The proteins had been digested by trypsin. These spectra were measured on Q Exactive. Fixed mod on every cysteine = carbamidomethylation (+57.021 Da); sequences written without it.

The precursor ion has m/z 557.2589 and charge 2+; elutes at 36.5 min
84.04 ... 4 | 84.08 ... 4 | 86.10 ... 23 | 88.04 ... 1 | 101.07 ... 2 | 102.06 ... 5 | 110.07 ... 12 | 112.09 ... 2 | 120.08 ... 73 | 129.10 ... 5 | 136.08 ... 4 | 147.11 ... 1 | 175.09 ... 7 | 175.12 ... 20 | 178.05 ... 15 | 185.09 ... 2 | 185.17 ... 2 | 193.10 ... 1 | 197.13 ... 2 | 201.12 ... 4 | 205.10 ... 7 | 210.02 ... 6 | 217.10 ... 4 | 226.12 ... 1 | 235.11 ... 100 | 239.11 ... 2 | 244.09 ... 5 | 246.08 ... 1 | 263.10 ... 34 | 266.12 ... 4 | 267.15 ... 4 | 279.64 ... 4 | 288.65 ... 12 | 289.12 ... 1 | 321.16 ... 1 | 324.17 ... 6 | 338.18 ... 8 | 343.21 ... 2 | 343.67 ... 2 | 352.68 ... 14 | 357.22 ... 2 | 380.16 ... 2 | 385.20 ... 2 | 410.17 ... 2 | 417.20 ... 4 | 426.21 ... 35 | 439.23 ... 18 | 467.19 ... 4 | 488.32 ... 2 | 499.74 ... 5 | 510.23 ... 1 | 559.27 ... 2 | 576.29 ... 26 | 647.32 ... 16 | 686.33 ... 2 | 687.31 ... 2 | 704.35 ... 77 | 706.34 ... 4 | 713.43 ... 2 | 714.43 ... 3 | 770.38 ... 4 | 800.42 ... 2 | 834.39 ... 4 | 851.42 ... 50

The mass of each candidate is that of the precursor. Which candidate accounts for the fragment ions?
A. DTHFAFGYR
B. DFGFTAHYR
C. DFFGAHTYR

Candidate C, DFFGAHTYR. The counts of b and y ions that match are 3 for A, 9 for B and 15 for C.

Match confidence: 99%
Annotated peaks: a2 (235.11) | y6 (704.35) | imm. F (120.08) | y7 (851.42) | y7^2 (426.21) | b2 (263.10) | y4 (576.29) | y1 (175.12) | y3 (439.23) | y5 (647.32) | y6^2 (352.68) | y4^2 (288.65) | imm. H (110.07) | y2 (338.18) | int(FG) (205.10) | y5^2 (324.17) | y8^2 (499.74) | y7-18^2 (417.20) | imm. Y (136.08) | y7-17 (834.39) | b4 (467.19) | y4-18^2 (279.64) | int(GAH) (266.12) | y6-18 (686.33) | y6-18^2 (343.67) | y4-17 (559.27) | int(HT) (239.11) | y6-17 (687.31) | b3 (410.17) | imm. R-17 (112.09) | a1 (88.04) | y2-17 (321.16)